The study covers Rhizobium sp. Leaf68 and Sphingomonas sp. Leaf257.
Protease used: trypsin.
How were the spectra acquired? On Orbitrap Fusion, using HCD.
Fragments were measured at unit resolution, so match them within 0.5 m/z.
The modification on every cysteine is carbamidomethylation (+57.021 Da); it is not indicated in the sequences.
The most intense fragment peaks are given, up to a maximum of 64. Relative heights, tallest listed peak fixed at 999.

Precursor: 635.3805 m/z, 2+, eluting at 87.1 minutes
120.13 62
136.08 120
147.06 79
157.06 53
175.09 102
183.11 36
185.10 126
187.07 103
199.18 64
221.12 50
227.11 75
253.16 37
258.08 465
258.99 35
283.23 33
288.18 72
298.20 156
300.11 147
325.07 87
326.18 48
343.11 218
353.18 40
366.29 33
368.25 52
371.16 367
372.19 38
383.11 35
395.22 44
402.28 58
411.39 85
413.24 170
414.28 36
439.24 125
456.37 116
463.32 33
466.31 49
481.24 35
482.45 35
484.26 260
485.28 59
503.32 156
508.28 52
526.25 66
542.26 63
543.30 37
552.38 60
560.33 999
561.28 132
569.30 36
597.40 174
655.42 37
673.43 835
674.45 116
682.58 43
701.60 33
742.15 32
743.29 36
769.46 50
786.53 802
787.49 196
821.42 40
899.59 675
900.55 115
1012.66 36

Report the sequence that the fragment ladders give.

Precursor m/z = 635.3805, charge = 2+, neutral mass = 1268.746 Da.

y ions read from the C-terminal end; the starting point is water plus a proton (19.018):
y1 175.09: +156.07 = R
y2 288.18: +113.09 = L/I
y3 402.28: +114.10 = N
y4 503.32: +101.04 = T
y5 560.33: +57.01 = G
y6 673.43: +113.10 = L/I
y7 786.53: +113.10 = L/I
y8 899.59: +113.06 = L/I
y9 1012.66: +113.07 = L/I
From the final y ion to the whole peptide (MH+): 257.09 = a gap that may be A + W, or C(+57.02) + P, or E + K/Q, or R + T (this step gives no order)

The b-ion series, read from the N-terminus, with a start of 1.007 (one proton):
b? 187.07: +186.06 = a gap that may be W, or A + D, or E + G, or S + V (this step gives no order)
b? 258.08: +71.01 = A
b? 371.16: +113.08 = L/I
b? 484.26: +113.10 = L/I
b? 597.40: +113.14 = L/I

Partial sequence: (186.06 Da)ALLLLGTNLR. L stands for leucine or isoleucine, which have the same mass.

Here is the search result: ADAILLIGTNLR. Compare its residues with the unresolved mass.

186.06 Da is AD, whose residues add up to 186.064.
The whole peptide comes to 1268.745 Da, against 1268.746 measured.

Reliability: secure
Peaks accounted for: y1 (175.09) | y2 (288.18) | y3 (402.28) | y4 (503.32) | y5 (560.33) | y6 (673.43) | y7 (786.53) | y8 (899.59) | y9 (1012.66) | b2 (187.07) | b3 (258.08) | b4 (371.16) | b5 (484.26) | b6 (597.40) | y1-H2O (157.06) | y6-H2O (655.42) | y7-NH3 (769.46) | b4-H2O (353.18) | b5-H2O (466.31) | a4 (343.11) | a5 (456.37) | b4+i (372.19) | y5+i (561.28) | y6+i (674.45) | y7+i (787.49) | y8+i (900.55)